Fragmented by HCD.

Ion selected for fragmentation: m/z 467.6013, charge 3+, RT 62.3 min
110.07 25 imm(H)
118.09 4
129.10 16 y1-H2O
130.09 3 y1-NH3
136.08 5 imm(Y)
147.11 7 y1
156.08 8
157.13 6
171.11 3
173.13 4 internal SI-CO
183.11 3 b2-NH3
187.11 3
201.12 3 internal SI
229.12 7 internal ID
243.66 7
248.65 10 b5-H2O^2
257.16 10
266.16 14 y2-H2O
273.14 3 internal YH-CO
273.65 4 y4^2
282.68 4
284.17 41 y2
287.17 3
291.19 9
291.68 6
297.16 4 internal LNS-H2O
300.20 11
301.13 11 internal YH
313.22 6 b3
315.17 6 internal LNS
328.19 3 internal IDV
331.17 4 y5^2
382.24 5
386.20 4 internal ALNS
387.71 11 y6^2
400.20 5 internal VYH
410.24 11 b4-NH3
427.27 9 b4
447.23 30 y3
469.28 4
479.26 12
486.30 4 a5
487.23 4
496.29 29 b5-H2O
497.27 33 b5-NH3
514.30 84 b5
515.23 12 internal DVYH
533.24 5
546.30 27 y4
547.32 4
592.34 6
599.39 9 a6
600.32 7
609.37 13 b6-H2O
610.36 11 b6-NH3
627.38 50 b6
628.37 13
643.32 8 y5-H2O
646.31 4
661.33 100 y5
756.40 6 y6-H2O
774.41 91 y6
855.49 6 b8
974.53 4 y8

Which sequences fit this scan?
#1 KALNSIIDVYHK (prob. 0.99)